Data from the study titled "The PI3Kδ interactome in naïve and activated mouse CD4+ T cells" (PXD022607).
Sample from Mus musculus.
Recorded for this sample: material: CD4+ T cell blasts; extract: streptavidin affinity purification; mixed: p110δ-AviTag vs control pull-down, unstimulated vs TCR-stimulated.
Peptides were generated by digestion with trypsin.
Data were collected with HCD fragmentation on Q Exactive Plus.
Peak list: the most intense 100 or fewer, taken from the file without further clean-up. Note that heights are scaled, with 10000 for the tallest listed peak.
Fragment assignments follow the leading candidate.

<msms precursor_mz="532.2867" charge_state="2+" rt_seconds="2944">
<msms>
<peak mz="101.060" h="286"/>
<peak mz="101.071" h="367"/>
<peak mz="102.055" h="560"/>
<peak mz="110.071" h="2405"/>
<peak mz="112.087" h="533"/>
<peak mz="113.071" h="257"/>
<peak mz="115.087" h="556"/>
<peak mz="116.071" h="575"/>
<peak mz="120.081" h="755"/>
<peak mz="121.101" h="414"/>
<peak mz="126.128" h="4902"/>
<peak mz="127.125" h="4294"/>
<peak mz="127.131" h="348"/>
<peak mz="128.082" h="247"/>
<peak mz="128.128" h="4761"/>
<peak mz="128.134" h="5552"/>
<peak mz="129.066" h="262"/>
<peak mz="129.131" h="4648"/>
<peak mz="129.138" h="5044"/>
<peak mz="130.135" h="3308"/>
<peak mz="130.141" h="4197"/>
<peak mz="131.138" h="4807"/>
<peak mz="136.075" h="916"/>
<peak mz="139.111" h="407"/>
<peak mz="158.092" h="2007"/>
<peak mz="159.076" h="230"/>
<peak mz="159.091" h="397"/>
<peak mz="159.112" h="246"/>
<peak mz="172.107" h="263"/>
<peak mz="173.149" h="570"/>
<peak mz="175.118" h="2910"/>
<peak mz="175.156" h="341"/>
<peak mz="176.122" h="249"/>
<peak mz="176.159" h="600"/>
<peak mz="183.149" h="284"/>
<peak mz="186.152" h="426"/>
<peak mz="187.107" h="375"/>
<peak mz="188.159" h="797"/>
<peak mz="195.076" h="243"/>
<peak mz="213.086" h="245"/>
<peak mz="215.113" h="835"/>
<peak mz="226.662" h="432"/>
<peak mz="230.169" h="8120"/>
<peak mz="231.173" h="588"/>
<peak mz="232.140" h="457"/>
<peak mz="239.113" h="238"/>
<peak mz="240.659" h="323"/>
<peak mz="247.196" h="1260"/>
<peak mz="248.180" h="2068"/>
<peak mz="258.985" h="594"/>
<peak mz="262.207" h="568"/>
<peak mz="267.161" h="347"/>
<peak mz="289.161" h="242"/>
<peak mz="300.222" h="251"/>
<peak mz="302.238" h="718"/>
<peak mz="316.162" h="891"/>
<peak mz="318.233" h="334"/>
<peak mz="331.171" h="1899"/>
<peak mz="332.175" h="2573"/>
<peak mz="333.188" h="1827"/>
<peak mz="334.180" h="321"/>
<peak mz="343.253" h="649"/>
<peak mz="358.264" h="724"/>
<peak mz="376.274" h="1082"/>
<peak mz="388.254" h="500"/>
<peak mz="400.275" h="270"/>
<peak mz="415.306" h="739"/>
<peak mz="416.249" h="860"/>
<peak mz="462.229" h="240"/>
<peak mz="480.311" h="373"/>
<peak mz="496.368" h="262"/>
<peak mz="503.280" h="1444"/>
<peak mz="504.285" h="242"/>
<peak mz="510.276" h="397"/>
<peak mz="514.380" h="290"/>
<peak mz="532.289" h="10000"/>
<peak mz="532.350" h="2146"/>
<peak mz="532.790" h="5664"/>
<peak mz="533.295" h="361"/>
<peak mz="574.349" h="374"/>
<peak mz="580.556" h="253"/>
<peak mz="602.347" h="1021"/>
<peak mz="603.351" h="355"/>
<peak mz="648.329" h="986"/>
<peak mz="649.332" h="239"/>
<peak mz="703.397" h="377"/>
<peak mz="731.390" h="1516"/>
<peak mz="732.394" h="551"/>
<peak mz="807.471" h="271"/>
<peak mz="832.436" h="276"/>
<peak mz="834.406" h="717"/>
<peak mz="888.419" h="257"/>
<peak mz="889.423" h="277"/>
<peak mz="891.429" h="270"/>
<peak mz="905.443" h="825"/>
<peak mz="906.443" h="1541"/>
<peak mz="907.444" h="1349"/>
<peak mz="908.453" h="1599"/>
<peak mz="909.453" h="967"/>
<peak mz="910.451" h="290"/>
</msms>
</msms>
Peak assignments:
imm E: 102.055
imm R-17: 112.087
reporter ion: 126.128
reporter ion: 127.125
reporter ion: 127.131
reporter ion: 128.128
reporter ion: 128.134
reporter ion: 129.131
reporter ion: 129.138
reporter ion: 130.135
reporter ion: 130.141
reporter ion: 131.138
y1-17: 158.092
imm W: 159.091
y1: 175.118
y1 isotope: 176.122
y2-17: 215.113
intact tag: 230.169
intact tag isotope: 231.173
y2: 232.140
y3-17: 316.162
y3: 333.188
a1: 388.254
b1: 416.249
y4: 462.229
b2: 503.280
b2 isotope: 504.285
p^2+: 532.289
p^2+ isotope: 532.790
p^2+ 2nd isotope: 533.295
a3: 574.349
b3: 602.347
b3 isotope: 603.351
y6: 648.329
y6 isotope: 649.332
a4: 703.397
b4: 731.390
b4 isotope: 732.394
b5: 832.436
What it could be:
1. [TMT6plex]-WSVETGR | confident, 99%
Theoretical neutral mass: 1062.5661 Da
Precursor mass error: -6.8 ppm
Matched intensity: 68%
Bond coverage: 6 of 6
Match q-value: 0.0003
From protein: U3 small nucleolar RNA-interacting protein 2 (Rrp9, Q91WM3)
Residues: 173-179
Protein's organism: Mus musculus
Neutral mass: 1062.559 Da
Stretches of unproven order: none